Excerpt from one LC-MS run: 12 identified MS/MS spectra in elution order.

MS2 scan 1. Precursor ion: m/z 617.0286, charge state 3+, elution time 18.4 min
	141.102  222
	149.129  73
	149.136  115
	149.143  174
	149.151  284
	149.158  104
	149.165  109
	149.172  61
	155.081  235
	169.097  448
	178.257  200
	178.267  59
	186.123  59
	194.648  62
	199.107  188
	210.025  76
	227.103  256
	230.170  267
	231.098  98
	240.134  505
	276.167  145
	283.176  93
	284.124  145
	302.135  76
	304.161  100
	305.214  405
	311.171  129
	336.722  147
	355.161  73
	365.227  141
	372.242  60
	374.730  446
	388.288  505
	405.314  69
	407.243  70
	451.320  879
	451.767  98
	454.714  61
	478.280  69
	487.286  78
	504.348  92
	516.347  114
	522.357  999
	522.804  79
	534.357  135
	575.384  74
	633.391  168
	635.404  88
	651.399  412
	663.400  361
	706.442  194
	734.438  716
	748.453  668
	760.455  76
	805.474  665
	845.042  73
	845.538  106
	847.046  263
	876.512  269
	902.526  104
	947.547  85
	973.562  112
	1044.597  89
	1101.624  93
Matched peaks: 276.17 y2, 902.53 y7, 451.77 y7++, 973.56 y8, 487.29 y8++, 805.47 b5, 876.51 b6, 947.55 b7, 1044.60 b8, 522.80 b8++, 478.28 y8-H2O++, 305.21 whole tag
Likeliest peptide: [TMTpro]-RLGSSAAPIPRYTR
P(correct): 90%
Calculated mass: 1848.0655 Da | Matched intensity: 16% | From protein: m-AAA protease-interacting protein 1, mitochondrial (Maip1, Q8BHE8) | Taxon: Mus musculus

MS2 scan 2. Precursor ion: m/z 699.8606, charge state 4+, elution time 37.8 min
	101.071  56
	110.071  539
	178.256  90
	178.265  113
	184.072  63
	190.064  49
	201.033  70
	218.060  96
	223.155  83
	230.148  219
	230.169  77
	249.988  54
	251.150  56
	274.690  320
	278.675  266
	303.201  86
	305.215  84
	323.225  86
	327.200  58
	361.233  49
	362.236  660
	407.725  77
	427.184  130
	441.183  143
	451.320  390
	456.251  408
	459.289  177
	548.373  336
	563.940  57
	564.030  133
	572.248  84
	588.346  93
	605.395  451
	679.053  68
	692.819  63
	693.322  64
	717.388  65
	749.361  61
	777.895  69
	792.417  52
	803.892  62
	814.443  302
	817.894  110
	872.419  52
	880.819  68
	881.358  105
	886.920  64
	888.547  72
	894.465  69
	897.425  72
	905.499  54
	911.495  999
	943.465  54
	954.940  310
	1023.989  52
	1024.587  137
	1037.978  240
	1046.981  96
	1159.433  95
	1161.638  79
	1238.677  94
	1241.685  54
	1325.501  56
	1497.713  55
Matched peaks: 451.32 y1, 548.37 y2, 274.69 y2++, 605.40 y3, 303.20 y3++, 888.55 y6, 1023.99 y16++, 362.24 b1, 459.29 b2, 897.43 b14++, 954.94 b15++, 1046.98 b17++, 1037.98 b17-H2O++, 305.22 whole tag
Likeliest peptide: [TMTpro]-GPPPPPGDENREMDDPSVGPK[TMTpro]
P(correct): 90%
Calculated mass: 2795.4045 Da | Matched intensity: 35% | From protein: Splicing factor 3B subunit 2 (Sf3b2, Q3UJB0) | Taxon: Mus musculus

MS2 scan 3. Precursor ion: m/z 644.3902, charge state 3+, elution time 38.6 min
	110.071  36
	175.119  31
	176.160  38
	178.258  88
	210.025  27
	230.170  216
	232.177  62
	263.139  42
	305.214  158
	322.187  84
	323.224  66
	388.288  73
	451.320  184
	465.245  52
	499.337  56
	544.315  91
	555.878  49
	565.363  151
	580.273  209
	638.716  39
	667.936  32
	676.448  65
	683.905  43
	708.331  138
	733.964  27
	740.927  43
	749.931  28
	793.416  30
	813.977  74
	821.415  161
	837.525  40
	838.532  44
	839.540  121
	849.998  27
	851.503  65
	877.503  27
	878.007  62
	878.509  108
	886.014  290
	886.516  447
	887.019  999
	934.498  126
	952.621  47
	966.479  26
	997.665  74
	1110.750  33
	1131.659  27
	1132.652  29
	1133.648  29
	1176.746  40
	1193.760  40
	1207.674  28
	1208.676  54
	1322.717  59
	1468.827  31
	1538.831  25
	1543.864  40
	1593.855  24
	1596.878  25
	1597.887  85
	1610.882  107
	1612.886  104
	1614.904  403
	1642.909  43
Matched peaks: 451.32 y1, 565.36 y2, 997.67 y3, 499.34 y3++, 1110.75 y4, 555.88 y4++, 676.45 y6++, 733.96 y7++, 465.25 b1, 580.27 b2, 708.33 b3, 821.42 b4, 934.50 b5, 683.91 b6++, 740.93 b7++, 667.94 y6-NH3++, 793.42 a4, 638.72 precursor-NH3+++, 305.21 whole tag
Likeliest peptide: [TMTpro]-C[Carbamidomethyl]DQLIK[TMTpro]NK[TMTpro]
P(correct): 99%
Calculated mass: 1930.1492 Da | Matched intensity: 27%

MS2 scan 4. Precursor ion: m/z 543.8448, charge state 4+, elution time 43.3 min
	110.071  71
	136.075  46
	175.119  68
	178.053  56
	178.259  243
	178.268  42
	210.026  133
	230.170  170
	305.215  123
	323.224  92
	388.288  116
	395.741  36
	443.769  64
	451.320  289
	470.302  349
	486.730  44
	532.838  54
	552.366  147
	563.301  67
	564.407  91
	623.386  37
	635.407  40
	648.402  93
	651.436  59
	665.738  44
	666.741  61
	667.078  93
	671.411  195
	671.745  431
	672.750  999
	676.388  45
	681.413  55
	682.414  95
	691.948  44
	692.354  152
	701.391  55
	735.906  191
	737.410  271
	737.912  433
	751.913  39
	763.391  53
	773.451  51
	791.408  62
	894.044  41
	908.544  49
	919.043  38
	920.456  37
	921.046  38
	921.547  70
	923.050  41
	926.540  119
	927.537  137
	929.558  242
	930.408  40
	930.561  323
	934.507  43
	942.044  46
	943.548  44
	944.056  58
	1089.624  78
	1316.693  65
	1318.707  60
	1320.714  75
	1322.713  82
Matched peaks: 451.32 y1, 552.37 y2, 651.44 y3, 635.41 y6++, 691.95 y7++, 395.74 b4++, 1089.62 b7, 773.45 b4-NH3, 443.77 b5-NH3++, 305.22 whole tag
Likeliest peptide: [TMTpro]-VRTELADK[TMTpro]VTK[TMTpro]
P(correct): 90%
Calculated mass: 2171.3459 Da | Matched intensity: 12% | From protein: Myosin-9 (Myh9, Q8VDD5) | Taxon: Mus musculus

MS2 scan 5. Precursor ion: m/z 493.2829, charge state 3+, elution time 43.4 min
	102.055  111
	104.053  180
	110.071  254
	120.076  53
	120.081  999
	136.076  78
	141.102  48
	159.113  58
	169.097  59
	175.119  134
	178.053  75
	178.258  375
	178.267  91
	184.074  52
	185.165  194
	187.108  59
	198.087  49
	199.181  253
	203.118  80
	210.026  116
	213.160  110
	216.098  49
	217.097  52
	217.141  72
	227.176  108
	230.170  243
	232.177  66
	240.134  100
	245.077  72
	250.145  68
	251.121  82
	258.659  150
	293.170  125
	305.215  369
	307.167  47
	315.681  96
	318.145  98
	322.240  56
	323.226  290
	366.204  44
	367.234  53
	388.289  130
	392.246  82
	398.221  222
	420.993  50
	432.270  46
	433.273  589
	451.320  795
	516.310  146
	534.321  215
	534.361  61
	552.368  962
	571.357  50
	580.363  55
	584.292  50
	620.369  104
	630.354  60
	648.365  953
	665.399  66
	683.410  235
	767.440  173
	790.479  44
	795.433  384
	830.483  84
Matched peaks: 451.32 y1, 552.37 y2, 683.41 y3, 830.48 y4, 433.27 b1, 534.32 b2, 648.37 b3, 795.43 b4, 534.36 y2-H2O, 665.40 y3-H2O, 516.31 b2-H2O, 630.35 b3-H2O, 620.37 a3, 767.44 a4, 198.09 internal TN-H2O, 216.10 internal TN, 104.05 M immonium, 120.08 F immonium, 305.22 whole tag
Likeliest peptide: [TMTpro]-QTNFMTK[TMTpro]
P(correct): 99%
Calculated mass: 1476.8256 Da | Matched intensity: 58% | From protein: Tyrosine--tRNA ligase, cytoplasmic (Yars1, Q91WQ3) | Taxon: Mus musculus

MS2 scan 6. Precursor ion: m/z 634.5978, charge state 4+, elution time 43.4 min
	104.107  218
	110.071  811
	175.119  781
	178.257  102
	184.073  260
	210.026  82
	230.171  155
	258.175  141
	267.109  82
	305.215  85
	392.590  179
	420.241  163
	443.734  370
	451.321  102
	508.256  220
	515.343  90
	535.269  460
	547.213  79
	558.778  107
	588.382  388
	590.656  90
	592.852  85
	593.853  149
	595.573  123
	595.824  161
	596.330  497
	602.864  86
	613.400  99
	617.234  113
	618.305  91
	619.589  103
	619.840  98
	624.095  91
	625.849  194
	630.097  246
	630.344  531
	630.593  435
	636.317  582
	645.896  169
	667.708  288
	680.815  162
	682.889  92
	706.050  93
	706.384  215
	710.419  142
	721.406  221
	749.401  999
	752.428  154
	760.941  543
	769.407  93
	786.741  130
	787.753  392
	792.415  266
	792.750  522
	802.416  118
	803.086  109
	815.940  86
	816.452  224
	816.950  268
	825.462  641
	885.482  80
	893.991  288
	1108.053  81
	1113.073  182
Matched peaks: 175.12 y1, 515.34 y4, 258.18 y4++, 588.38 y7++, 392.59 y7+++, 645.90 y8++, 710.42 y9++, 760.94 y10++, 825.46 y11++, 893.99 y12++, 596.33 y12+++, 667.71 y14+++, 706.05 y15+++, 420.24 b1, 535.27 b2, 636.32 b3, 749.40 b4, 443.73 b5++, 508.26 b6++, 558.78 b7++, 680.82 b9++, 787.75 b15+++, 752.43 y10-NH3++, 816.45 y11-H2O++, 816.95 y11-NH3++, 885.48 y12-NH3++, 618.31 b3-H2O, 721.41 a4, 630.10 precursor-H2O++++, 630.34 precursor-NH3++++, 267.11 internal HE, 110.07 H immonium, 305.22 whole tag, 630.59 precursor-NH3++++ iso1, 706.38 y15+++ iso1
Likeliest peptide: [TMTpro]-DDTLHETEDVK[TMTpro]EAIRR
P(correct): 99%
Calculated mass: 2534.3586 Da | Matched intensity: 73% | From protein: Cytochrome b-c1 complex subunit 7 (Uqcrb, Q9D855) | Taxon: Mus musculus

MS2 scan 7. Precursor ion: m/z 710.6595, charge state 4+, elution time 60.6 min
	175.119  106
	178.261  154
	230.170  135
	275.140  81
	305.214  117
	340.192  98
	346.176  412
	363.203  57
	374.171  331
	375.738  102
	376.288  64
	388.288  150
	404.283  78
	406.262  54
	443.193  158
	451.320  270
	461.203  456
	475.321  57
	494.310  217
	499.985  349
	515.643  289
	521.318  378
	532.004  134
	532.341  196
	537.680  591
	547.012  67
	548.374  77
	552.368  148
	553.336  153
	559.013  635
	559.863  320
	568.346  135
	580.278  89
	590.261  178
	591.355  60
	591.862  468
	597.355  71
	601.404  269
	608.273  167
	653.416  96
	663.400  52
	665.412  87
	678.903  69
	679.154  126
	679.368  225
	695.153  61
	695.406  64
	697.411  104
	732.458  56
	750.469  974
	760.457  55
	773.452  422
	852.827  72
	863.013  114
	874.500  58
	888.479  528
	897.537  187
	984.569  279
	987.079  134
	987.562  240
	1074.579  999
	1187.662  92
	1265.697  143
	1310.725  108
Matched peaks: 175.12 y1, 601.40 y5, 773.45 y7, 404.28 b1, 475.32 b2, 532.34 b3, 591.86 b6++, 697.41 b8++, 376.29 a1, 305.21 whole tag
Likeliest peptide: [TMTpro]-VAGM[Oxidation]AK[TMTpro]PNM[Oxidation]IISVNGDLVTIR
P(correct): 90%
Calculated mass: 2838.5957 Da | Matched intensity: 14% | From protein: Fatty acid-binding protein, adipocyte (Fabp4, P04117) | Taxon: Mus musculus

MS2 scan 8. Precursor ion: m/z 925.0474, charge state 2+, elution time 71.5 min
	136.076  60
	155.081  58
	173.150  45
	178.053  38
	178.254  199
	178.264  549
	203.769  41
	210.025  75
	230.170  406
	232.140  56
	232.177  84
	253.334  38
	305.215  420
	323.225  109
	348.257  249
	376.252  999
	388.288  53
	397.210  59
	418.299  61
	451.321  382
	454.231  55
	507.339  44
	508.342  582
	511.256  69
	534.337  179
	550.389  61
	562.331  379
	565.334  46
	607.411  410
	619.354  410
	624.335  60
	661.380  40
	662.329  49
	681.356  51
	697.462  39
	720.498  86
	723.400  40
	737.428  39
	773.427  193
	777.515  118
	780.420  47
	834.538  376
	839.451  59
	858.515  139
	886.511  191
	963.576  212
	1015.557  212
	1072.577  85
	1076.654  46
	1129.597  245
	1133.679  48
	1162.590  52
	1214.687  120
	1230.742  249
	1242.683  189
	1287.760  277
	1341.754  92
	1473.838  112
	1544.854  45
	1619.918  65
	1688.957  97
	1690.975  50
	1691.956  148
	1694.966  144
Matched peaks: 451.32 y1, 508.34 y2, 607.41 y3, 720.50 y4, 777.52 y5, 834.54 y6, 963.58 y7, 1133.68 y9, 1230.74 y10, 1287.76 y11, 1473.84 y12, 737.43 y12++, 376.25 b1, 562.33 b2, 619.35 b3, 773.43 b5, 886.51 b6, 1015.56 b7, 1072.58 b8, 1129.60 b9, 1242.68 b10, 1341.75 b11, 348.26 a1, 534.34 a2, 858.52 a6, 1214.69 a10, 155.08 internal GP, 397.21 internal PGLE, 454.23 internal PGLEG, 511.26 internal PGLEGG, 305.22 whole tag
Likeliest peptide: [TMTpro]-AWGPGLEGGIVGK[TMTpro]
P(correct): 99%
Calculated mass: 1848.0755 Da | Matched intensity: 71% | From protein: Filamin-A (Flna, Q8BTM8) | Taxon: Mus musculus

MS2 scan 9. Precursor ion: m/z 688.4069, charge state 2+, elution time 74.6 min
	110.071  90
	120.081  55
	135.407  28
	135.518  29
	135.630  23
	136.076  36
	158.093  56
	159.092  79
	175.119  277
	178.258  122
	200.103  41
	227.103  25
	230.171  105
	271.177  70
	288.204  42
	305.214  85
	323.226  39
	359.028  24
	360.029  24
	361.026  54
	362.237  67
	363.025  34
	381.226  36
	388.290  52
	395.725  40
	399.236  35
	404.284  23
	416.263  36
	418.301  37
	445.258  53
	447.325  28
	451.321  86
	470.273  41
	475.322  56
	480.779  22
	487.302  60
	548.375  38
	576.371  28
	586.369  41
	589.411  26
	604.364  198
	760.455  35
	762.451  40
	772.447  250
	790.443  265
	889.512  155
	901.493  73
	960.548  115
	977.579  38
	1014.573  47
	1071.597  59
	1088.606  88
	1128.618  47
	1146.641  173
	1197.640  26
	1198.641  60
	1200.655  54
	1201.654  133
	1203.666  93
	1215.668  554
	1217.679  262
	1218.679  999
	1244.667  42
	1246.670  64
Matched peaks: 175.12 y1, 288.20 y2, 416.26 y3, 487.30 y4, 586.37 y5, 772.45 y6, 901.49 y7, 1014.57 y8, 362.24 b1, 475.32 b2, 604.36 b3, 790.44 b4, 889.51 b5, 960.55 b6, 1088.61 b7, 158.09 y1-NH3, 271.18 y2-NH3, 399.24 y3-NH3, 470.27 y4-NH3, 447.33 a2, 576.37 a3, 762.45 a4, 159.09 W immonium, 305.21 whole tag
Likeliest peptide: [TMTpro]-GLEWVAQIR
P(correct): 99%
Calculated mass: 1374.7944 Da | Matched intensity: 37%

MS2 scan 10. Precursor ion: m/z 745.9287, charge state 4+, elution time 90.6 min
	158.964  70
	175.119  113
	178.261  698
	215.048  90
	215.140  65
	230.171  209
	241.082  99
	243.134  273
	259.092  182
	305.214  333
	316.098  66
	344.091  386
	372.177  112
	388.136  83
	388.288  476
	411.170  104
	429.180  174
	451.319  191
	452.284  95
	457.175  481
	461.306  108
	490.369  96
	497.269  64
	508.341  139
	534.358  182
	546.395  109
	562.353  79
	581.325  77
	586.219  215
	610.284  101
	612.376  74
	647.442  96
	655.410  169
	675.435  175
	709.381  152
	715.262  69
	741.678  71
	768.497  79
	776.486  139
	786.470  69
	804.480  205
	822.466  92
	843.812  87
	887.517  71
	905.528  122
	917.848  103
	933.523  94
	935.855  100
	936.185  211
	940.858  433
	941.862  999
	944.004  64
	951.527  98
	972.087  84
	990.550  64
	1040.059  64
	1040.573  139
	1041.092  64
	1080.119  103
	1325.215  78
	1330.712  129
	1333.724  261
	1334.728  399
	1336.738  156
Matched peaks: 175.12 y1, 612.38 y7++, 972.09 y11++, 1080.12 y13++, 843.81 y16+++, 452.28 b1, 581.33 b2, 709.38 b3, 822.47 b4, 944.00 b11++, 741.68 precursor-NH3++++, 305.21 whole tag
Likeliest peptide: [TMTpro]-FEQLSESAK[TMTpro]EELINFK[TMTpro]R
P(correct): 90%
Calculated mass: 2979.6851 Da | Matched intensity: 12% | From protein: Sorting nexin-5 (Snx5, Q9D8U8) | Taxon: Mus musculus

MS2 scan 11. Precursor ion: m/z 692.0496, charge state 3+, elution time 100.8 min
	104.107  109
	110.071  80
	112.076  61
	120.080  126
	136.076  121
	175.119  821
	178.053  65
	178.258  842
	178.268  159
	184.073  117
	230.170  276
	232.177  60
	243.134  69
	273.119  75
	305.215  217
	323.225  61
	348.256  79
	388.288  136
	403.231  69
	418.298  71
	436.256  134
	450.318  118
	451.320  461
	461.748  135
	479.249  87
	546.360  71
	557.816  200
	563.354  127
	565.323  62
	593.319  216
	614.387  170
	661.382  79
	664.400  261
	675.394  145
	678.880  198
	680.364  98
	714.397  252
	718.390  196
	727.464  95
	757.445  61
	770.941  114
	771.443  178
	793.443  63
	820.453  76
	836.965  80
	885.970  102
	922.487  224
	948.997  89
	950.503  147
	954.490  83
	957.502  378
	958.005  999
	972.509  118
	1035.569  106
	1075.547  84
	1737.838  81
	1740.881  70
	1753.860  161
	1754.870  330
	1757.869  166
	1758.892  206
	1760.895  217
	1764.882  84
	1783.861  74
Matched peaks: 175.12 y1, 403.23 y3, 718.39 y6, 1075.55 y9, 436.26 b1, 557.82 b4++, 678.88 b6++, 714.40 b7++, 770.94 b8++, 273.12 y2-NH3, 305.22 whole tag, 771.44 b8++ iso1
Likeliest peptide: [TMTpro]-MMK[TMTpro]DLEALMLDR
P(correct): 99%
Calculated mass: 2073.1282 Da | Matched intensity: 23% | From protein: Phosphoglucomutase-1 (Pgm1, Q9D0F9) | Taxon: Mus musculus

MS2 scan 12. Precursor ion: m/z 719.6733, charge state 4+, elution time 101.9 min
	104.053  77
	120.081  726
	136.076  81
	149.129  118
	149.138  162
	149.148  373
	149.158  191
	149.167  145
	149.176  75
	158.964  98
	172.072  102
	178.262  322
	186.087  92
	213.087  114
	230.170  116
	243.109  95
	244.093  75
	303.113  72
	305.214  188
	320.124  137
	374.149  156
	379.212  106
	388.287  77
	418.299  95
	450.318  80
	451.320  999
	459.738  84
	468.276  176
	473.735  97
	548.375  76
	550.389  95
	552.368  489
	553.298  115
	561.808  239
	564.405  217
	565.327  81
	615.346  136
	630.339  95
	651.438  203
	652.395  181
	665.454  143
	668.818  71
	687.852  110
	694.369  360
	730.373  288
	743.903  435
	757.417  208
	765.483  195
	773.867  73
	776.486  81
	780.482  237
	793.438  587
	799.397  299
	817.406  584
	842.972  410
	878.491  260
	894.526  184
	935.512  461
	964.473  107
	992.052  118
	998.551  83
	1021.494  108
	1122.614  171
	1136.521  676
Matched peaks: 451.32 y1, 564.41 y2, 651.44 y3, 780.48 y4, 1122.61 b7, 630.34 b8++, 694.37 b9++, 743.90 b10++, 793.44 b11++, 842.97 b12++, 878.49 b13++, 935.51 b14++, 992.05 b15++, 136.08 Y immonium, 305.21 whole tag
Likeliest peptide: [TMTpro]-NALEVYQHQVVVANILESIK[TMTpro]
P(correct): 99%
Calculated mass: 2874.6464 Da | Matched intensity: 36% | From protein: Phosphopantothenate--cysteine ligase (Ppcs, Q8VDG5) | Taxon: Mus musculus
Another precursor seems to contribute: [TMTpro]-ISFLENNLEQLTK[TMTpro]/3 at m/z 719.75, with 552.37 y2, 652.40 b3, 665.45 y3, 765.48 b4, 894.53 b5

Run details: The origin of the sample is Mus musculus. Proteins were subjected to digestion with trypsin. The spectra come from Orbitrap Fusion Lumos, and fragmentation was by HCD.